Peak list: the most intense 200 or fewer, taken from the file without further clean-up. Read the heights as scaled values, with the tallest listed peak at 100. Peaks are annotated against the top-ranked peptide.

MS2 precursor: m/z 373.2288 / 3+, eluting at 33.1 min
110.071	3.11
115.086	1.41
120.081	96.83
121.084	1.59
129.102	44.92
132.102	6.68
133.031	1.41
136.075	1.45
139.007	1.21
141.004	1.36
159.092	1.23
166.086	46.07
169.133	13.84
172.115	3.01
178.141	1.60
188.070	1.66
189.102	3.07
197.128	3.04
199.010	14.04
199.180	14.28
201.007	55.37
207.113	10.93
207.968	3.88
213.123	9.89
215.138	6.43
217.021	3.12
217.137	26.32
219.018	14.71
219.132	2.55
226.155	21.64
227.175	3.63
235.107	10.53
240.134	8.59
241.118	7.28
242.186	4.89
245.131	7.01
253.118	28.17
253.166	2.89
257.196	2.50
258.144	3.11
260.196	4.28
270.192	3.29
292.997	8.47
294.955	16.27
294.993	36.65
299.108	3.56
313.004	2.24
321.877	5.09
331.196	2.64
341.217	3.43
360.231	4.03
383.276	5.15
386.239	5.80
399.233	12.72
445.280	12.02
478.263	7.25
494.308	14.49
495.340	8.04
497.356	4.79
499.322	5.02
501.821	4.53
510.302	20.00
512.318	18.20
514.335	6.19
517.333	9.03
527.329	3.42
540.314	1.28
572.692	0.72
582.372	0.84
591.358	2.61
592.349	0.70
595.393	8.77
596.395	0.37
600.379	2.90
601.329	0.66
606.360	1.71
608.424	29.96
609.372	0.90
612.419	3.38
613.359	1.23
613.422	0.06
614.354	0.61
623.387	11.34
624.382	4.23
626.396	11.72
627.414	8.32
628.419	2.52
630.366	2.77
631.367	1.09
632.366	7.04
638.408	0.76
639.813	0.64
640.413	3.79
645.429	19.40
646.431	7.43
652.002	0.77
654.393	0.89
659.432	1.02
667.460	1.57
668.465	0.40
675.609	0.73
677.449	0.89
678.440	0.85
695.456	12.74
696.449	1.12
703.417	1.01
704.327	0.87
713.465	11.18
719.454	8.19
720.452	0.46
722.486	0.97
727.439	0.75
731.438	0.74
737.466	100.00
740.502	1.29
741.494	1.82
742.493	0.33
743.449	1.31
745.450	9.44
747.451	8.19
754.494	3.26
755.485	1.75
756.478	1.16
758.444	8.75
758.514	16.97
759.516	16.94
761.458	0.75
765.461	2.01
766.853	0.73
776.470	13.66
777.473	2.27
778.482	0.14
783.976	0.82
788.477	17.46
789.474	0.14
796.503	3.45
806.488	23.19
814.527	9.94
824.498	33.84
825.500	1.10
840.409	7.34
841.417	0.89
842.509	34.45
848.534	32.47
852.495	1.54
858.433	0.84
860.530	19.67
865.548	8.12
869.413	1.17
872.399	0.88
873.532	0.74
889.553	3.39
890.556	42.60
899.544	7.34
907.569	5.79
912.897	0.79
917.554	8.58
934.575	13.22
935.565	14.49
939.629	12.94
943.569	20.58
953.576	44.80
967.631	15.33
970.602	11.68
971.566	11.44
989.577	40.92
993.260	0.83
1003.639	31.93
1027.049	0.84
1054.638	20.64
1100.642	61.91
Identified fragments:
* 120.081 = immonium F
* 121.084 = immonium F iso1
* 166.086 = y1
* 235.107 = y2-H2O
* 240.134 = b2-H2O
* 241.118 = b2-NH3
* 253.118 = y2
* 258.144 = b2
* 360.231 = b6-H2O²⁺
* 383.276 = internal IRL
* 399.233 = internal EIR
* 478.263 = y4
* 495.340 = internal RLPK
* 510.302 = b4-NH3
* 512.318 = internal EIRL
* 527.329 = b4
* 612.419 = a5
* 613.422 = a5 iso1
* 623.387 = b5-NH3
* 640.413 = b5
* 719.454 = b6-H2O
* 720.452 = b6-H2O iso1
* 737.466 = b6
* 747.451 = y6
* 848.534 = b7-NH3
* 860.530 = y7
* 934.575 = b8-H2O
* 935.565 = b8-NH3
* 971.566 = y8-H2O
* 989.577 = y8
Shortlist:
1. KEIRLPKSF [99%]
Mods: none
Calculated monoisotopic mass: 1116.6655 Da
Mass error: -0.9 ppm
Intensity explained: 33%
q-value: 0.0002
Protein: Serine/threonine-protein kinase Nek3 (NEK3, P51956)
Protein positions: 33-41
Observed mass: 1116.665 Da
Residues whose order the peaks leave open: none

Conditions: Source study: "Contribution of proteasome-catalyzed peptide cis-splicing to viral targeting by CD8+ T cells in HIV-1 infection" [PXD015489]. The biological material was derived from Homo sapiens. Sample details: strain: C8166; material: T cell line cells; treatment: uninfected; extract: HLA class I-bound peptides (W6/32 immunoprecipitation). Enzyme: none (no digestion step). Note that the instrument was Orbitrap Fusion Lumos.